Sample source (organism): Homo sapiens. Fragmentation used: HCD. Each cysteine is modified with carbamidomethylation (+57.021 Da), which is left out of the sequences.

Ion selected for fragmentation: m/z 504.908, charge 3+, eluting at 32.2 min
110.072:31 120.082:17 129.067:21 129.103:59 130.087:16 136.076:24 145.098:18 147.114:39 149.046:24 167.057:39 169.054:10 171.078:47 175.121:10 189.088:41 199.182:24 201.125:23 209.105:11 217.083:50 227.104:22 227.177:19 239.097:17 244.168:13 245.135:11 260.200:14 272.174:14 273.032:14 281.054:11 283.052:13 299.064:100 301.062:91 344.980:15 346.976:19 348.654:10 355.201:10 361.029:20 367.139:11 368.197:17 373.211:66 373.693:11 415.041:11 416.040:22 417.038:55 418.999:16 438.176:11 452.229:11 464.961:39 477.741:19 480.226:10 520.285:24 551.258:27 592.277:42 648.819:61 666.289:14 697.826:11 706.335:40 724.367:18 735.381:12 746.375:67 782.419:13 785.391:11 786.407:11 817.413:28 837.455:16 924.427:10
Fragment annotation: 147.114 is y1 | 373.211 is y3 | 520.285 is y4 | 746.375 is y6 | 373.693 is y6^2 | 817.413 is y7 | 477.741 is y8^2 | 592.277 is y10^2 | 648.819 is y11^2 | 706.335 is y12^2 | 217.083 is b2 | 348.654 is b6^2 | 129.103 is y1-18 | 130.087 is y1-17 | 355.201 is y3-18 | 697.826 is y12-17^2 | 189.088 is a2 | 367.139 is internal NDH | 438.176 is internal NDHA | 480.226 is internal INDH | 110.072 is imm H | 120.082 is imm F
ID: TDINDHAPEFPEK
Estimated confidence: confident, 99%
Not ruled out: nothing close
Mods: none
Molecular formula: C66H97N17O24
Monoisotopic mass: 1511.6892 Da
Cleavages seen: 9 of 12
Protein match: Protocadherin beta-5 (PCDHB5, Q9Y5E4)
Species: Homo sapiens
Observed mass: 1511.702 Da
Residues whose order the peaks leave open: N4-D5, P8-E9, P11-E12